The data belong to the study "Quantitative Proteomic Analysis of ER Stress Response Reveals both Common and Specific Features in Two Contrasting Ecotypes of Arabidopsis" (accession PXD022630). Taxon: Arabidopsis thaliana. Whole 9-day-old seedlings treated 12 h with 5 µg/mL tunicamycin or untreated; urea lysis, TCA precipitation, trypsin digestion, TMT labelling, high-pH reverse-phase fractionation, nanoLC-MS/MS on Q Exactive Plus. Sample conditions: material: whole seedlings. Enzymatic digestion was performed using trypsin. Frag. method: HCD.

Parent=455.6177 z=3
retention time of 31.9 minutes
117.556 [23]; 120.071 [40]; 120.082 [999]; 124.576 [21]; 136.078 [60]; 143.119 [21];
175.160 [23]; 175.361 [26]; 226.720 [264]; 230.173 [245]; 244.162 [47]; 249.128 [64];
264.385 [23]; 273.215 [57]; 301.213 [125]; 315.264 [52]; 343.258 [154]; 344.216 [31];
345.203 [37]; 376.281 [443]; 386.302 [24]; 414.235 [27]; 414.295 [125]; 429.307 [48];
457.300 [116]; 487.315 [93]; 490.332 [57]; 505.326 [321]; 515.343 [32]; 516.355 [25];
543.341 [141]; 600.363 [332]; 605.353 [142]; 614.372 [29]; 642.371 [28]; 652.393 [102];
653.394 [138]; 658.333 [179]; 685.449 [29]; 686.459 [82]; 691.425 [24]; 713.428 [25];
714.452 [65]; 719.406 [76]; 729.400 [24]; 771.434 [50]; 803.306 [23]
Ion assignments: y1+ (376.281), y2+ (505.326), y3+ (652.393), b1+ (301.213), b2+ (414.295), b3+ (543.341), b4+ (600.363), y2-H2O+ (487.315), y2-H2O++ (244.162), a1+ (273.215), a2+ (386.302), a3+ (515.343), imm. F (120.082), intact tag (230.173)
Best match: [+229.1629]-AIEGIFEK[+229.1629] - almost certain
Calculated monoisotopic mass: 1363.8117 Da
Explained intensity: 60%
Bonds covered: 7 of 7
Measured neutral mass: 1363.831 Da